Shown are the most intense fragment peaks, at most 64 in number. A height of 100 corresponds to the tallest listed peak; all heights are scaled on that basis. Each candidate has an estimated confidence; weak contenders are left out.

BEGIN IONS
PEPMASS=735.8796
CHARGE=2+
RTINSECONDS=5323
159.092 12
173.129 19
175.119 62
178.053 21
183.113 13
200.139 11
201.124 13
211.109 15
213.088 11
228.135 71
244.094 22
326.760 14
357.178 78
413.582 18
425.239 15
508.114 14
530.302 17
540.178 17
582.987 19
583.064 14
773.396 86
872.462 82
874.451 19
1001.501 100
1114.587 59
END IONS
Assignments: y1 +R (175.119); y4 +QNL (530.302); y6 +EN (773.396); y7 +V (872.462); y8 +E (1001.501); y9 +L (1114.587); b2 +LN (228.135); b3 +E (357.178); b2-NH3 (211.109); a2 (200.139); int. NE (244.094)
Sequence: LNELEVENQNLR, 99%
Modified residues: none
Theoretical neutral mass: 1469.7474 Da
Intensity explained: 73%
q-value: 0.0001
Organism: Mus musculus
Neutral mass: 1469.745 Da
Order not shown by the fragments: L1-N2, E7-N8, Q9-L11

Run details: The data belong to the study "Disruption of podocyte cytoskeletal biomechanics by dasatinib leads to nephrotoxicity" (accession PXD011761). organism=Mus musculus. Lysates were immunoprecipitated with anti-phosphotyrosine beads, run on SDS-PAGE and digested in-gel with trypsin. Peptides were separated on a nanoLC C18 column (205 min gradient) and analysed on a Q Exactive in positive mode with data-dependent MS/MS. Sample conditions: strain: conditionally immortalized mouse podocyte line; material: differentiated podocytes (cultured cells); treatment: dasatinib; dose: 2 µM; time: 1 h treatment; extract: phosphotyrosine immunoprecipitation, in-gel trypsin digest. The protease used was trypsin. Measured on Q Exactive.